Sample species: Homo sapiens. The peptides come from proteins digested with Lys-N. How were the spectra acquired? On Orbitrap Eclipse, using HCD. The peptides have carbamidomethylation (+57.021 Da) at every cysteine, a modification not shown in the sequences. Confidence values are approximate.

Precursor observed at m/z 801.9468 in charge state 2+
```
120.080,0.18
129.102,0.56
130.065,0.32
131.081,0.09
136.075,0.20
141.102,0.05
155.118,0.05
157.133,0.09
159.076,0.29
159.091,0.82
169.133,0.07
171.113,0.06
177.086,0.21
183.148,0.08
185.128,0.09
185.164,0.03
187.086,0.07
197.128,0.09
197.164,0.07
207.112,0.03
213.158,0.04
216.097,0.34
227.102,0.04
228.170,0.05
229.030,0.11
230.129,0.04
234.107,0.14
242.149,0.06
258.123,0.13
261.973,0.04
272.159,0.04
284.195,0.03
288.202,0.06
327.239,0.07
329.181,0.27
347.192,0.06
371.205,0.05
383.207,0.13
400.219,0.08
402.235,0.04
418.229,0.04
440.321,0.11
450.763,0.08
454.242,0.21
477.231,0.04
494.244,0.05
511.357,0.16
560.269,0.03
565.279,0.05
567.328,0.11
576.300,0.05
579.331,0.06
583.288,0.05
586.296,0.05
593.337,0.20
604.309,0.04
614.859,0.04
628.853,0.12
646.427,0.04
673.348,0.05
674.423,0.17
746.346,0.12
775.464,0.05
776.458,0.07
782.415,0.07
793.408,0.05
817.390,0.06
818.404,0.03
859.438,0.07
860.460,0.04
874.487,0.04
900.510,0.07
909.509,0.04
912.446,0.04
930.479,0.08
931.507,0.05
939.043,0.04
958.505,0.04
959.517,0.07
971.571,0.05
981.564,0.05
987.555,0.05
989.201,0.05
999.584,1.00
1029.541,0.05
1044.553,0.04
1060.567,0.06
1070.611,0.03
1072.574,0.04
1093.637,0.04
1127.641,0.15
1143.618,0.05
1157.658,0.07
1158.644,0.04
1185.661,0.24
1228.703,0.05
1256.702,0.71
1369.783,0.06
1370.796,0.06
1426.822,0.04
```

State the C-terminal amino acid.
Glycine, symbol G.

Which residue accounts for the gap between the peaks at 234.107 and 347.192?
They sit 113.085 apart, and that matches leucine or isoleucine (L/I) (residue mass 113.084).

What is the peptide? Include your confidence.
1. KVVLAYEPVWAIGTG (0.99)

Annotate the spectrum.
177.09 [y2]; 234.11 [y3]; 347.19 [y4]; 418.23 [y5]; 604.31 [y6]; 228.17 [b2]; 327.24 [b3]; 440.32 [b4]; 511.36 [b5]; 674.42 [b6]; 402.24 [b7^2]; 900.51 [b8]; 450.76 [b8^2]; 999.58 [b9]; 1185.66 [b10]; 593.34 [b10^2]; 1256.70 [b11]; 628.85 [b11^2]; 1369.78 [b12]; 1426.82 [b13]; 159.08 [y2-18]; 216.10 [y3-18]; 329.18 [y4-18]; 400.22 [y5-18]; 586.30 [y6-18]; 782.42 [y8-18]; 981.56 [b9-18]; 646.43 [a6]; 1228.70 [a11]; 157.13 [LA-28 internal]; 169.13 [PV-28 internal]; 171.11 [IG internal]; 185.13 [LA internal]; 185.16 [VL-28 internal]; 197.13 [PV internal]; 213.16 [VL internal]; 227.10 [EP internal]; 230.13 [WA-28 internal]; 242.15 [AIG internal]; 258.12 [WA internal]; 272.16 [IGT internal]; 284.20 [VLA internal]; 371.21 [WAI internal]; 383.21 [PVW internal]; 454.24 [PVWA internal]; 477.23 [LAYE internal]; 567.33 [PVWAI internal]; 136.08 [Imm-Y]; 159.09 [Imm-W]; 1370.80 [b12 13C]

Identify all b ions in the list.
b2, b3, b4, b5, b6, b7, b8, b9, b10, b11, b12 and b13.

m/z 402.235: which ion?
The signal at m/z 402.235 corresponds to b7^2, namely the first 7 residues (KVVLAYE), charge 2+.